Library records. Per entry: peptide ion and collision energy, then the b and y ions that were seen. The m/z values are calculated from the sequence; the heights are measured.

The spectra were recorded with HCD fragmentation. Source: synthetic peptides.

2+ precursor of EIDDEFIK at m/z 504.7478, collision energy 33
<peaks>
147.113/0.56 = y1
243.134/0.18 = b2
260.197/0.30 = y2
407.265/0.20 = y3
473.188/0.04 = b4
536.308/0.27 = y4
602.230/0.04 = b5
651.335/0.31 = y5
766.362/1.00 = y6
879.446/0.02 = y7
</peaks>

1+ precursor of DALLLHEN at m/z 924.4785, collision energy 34
<peaks>
133.061/0.01 = y1
187.071/0.14 = b2
262.103/0.03 = y2
300.155/1.00 = b3
399.162/0.85 = y3
413.239/0.55 = b4
512.246/0.18 = y4
526.324/0.13 = b5
625.330/0.06 = y5
663.382/0.18 = b6
738.414/0.02 = y6
792.425/0.11 = b7
</peaks>

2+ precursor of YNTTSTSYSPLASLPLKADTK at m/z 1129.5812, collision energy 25
<peaks>
248.160/0.67 = y2
278.114/0.06 = b2
363.187/0.13 = y3
379.161/0.05 = b3
434.225/0.21 = y4
480.209/0.03 = b4
562.320/0.10 = y5
772.456/0.92 = y7
795.940/0.03 = y15^2+
885.540/0.13 = y8
889.980/0.04 = y17^2+
918.384/0.04 = b8
940.504/0.17 = y18^2+
972.572/0.25 = y9
991.028/0.53 = y19^2+
1005.416/0.15 = b9
1006.005/0.28 = b19^2+
1043.609/0.22 = y10
1048.050/0.06 = y20^2+
1253.746/1.00 = y12
1340.778/0.68 = y13
1486.706/0.12 = b14
1503.842/0.29 = y14
1590.874/0.26 = y15
1691.921/0.12 = y16
1778.953/0.19 = y17
</peaks>

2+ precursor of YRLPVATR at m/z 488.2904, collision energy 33
<peaks>
175.119/1.00 = y1
433.256/0.38 = b3
543.325/0.62 = y5
629.377/0.38 = b5
656.409/0.38 = y6
700.414/0.50 = b6
801.462/0.25 = b7
</peaks>

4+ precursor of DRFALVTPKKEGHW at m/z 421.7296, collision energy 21
<peaks>
205.097/0.05 = y1
245.624/0.02 = b4^2+
272.135/0.04 = b2
294.492/0.02 = y7^3+
302.166/0.03 = b5^2+
328.175/0.06 = y8^3+
351.700/0.03 = b6^2+
361.198/0.10 = y9^3+
392.709/0.04 = y6^2+
398.893/0.08 = y10^3+
402.224/0.06 = b7^2+
419.204/0.18 = b3
422.572/0.01 = y11^3+
441.235/0.67 = y7^2+
448.254/0.02 = b12^3+
490.241/0.74 = b4
491.759/1.00 = y8^2+
493.940/0.10 = b13^3+
541.293/0.72 = y9^2+
597.835/0.21 = y10^2+
603.325/0.57 = b5
633.354/0.01 = y11^2+
656.315/0.02 = y5
702.393/0.11 = b6
881.463/0.04 = y7
</peaks>

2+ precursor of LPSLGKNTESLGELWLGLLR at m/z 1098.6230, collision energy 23
<peaks>
175.119/0.33 = y1
288.203/0.15 = y2
411.260/0.07 = b4
458.309/0.30 = y4
571.393/0.30 = y5
596.377/0.70 = b6
757.472/0.19 = y6
811.467/0.15 = b8
870.556/0.41 = y7
893.497/0.37 = y16^2+
940.510/0.56 = b9
950.039/0.33 = y17^2+
993.555/1.00 = y18^2+
1042.081/0.52 = y19^2+
1056.620/0.63 = y9
1140.626/0.41 = b11
1169.704/0.11 = y10
1256.736/0.30 = y11
1326.690/0.15 = b13
1486.826/0.15 = y13
1600.869/0.15 = y14
</peaks>

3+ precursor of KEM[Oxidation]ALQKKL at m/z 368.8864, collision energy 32
<peaks>
132.102/0.77 = y1
203.094/0.20 = b3^2+
258.145/0.13 = b2
260.197/1.00 = y2
315.221/0.10 = y5^2+
350.739/0.10 = y6^2+
388.292/0.70 = y3
405.180/0.40 = b3
476.217/0.80 = b4
516.350/0.37 = y4
589.301/0.20 = b5
629.434/0.10 = y5
700.472/0.13 = y6
</peaks>

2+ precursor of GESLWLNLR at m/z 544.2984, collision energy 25
<peaks>
175.119/0.04 = y1
187.071/0.24 = b2
274.103/0.24 = b3
288.203/0.04 = y2
351.208/0.10 = y5^2+
387.187/0.06 = b4
402.246/0.22 = y3
407.750/0.04 = y6^2+
451.266/0.05 = y7^2+
515.330/0.55 = y4
573.267/0.07 = b5
686.351/0.02 = b6
701.409/1.00 = y5
814.493/0.15 = y6
901.525/0.30 = y7
</peaks>